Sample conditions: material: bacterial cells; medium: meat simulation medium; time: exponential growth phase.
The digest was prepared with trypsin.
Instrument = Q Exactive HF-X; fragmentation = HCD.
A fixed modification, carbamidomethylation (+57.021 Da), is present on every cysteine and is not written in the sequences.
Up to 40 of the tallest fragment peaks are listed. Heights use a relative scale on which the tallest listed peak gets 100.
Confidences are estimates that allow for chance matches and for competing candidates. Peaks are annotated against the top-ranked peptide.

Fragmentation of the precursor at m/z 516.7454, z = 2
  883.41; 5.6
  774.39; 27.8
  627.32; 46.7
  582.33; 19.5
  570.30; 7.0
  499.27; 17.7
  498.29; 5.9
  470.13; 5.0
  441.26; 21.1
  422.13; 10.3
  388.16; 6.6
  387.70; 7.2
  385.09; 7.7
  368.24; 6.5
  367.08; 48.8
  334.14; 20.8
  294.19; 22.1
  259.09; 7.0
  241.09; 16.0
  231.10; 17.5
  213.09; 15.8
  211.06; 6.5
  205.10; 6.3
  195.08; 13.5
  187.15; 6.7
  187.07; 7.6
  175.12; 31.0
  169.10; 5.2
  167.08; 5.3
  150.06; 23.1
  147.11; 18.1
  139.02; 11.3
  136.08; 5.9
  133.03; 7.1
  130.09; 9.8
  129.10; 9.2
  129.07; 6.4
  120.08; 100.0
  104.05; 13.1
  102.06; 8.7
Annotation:
| m/z | ion |
|---|---|
| 147.11 | y1 |
| 294.19 | y2 |
| 441.26 | y3 |
| 570.30 | y4 |
| 627.32 | y5 |
| 774.39 | y6 |
| 387.70 | y6^2 |
| 259.09 | b2 |
| 129.10 | y1-H2O |
| 130.09 | y1-NH3 |
| 241.09 | b2-H2O |
| 388.16 | b3-H2O |
| 102.06 | a1 |
| 231.10 | a2 |
| 187.07 | GE internal |
| 205.10 | FG internal |
| 334.14 | EFG internal |
| 120.08 | immonium F |
Matches:
1. EEFGEFFK (confident)
Mods: none
Calculated monoisotopic mass: 1031.4600 Da
Explained intensity: 56%
Protein: Single-stranded-DNA-specific exonuclease RecJ (recJ, A0A291KE20)
Residues: 671-678